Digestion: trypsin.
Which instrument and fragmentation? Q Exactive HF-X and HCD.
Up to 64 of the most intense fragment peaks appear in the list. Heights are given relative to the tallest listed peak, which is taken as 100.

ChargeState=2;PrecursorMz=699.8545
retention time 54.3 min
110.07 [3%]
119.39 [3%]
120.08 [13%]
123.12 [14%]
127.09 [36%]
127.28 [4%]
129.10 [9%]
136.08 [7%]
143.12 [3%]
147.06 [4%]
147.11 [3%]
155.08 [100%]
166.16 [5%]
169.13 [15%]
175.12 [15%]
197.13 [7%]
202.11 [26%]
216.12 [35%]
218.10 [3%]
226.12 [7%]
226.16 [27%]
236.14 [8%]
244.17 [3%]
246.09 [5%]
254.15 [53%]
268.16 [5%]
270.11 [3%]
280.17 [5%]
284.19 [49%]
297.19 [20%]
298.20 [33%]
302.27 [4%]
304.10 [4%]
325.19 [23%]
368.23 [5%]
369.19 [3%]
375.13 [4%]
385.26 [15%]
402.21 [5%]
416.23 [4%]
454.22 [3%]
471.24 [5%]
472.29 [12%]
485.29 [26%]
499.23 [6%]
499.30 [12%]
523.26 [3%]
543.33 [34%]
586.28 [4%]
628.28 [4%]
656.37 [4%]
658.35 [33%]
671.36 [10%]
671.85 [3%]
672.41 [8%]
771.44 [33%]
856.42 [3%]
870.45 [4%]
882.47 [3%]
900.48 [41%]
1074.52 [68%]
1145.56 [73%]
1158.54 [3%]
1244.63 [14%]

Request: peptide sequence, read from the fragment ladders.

Converting the precursor at m/z 699.8545 (2+) to neutral mass gives 1397.694 Da.

In the y series, reading runs from the C-terminus and begins at water plus a proton (19.018):
y1 175.12: +156.10 = R
y3 385.26: +210.14 = a gap that fits L/I + P (order open)
y4 472.29: +87.03 = S
y5 543.33: +71.04 = A
y6 658.35: +115.02 = D
y7 771.44: +113.09 = L/I
y8 900.48: +129.04 = E
y 1074.52: +174.04 = unidentified residues
y 1145.56: +71.04 = A
y 1244.63: +99.07 = V
MH+ - last y ion: 154.07 = a gap that fits G + P (order open)

b series, read from the N-terminus, beginning at a proton (1.007):
b2 155.08: +154.07 = a gap that fits G + P (order open)
b3 254.15: +99.07 = V
b4 325.19: +71.04 = A
b 499.23: +174.04 = unidentified residues

What the steps support is {154.07}VA{174.04}ELDAS{210.14}R; they leave the rest open. Each L may be isoleucine.

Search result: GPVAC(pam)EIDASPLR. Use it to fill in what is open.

154.07 Da is GP, whose residues add up to 154.074.
174.04 Da is C(pam), whose residues add up to 174.046.
210.14 Da is PL, whose residues add up to 210.137.
The whole peptide comes to 1397.697 Da, against 1397.694 measured.

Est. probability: 90%
What each peak is:
127.09 → a2+
155.08 → b2+
169.13 → internal PV-CO
175.12 → y1+
197.13 → internal PV
218.10 → internal AC(pam)-CO
226.16 → a3+
236.14 → b3-H2O+
246.09 → internal AC(pam)
254.15 → b3+
268.16 → internal PVA
297.19 → a4+
304.10 → internal C(pam)E
325.19 → b4+
368.23 → y3-NH3+
375.13 → internal AC(pam)E
385.26 → y3+
471.24 → a5+
472.29 → y4+
499.23 → b5+
543.33 → y5+
658.35 → y6+
771.44 → y7+
882.47 → y8-H2O+
900.48 → y8+
1074.52 → y9+
1145.56 → y10+
1244.63 → y11+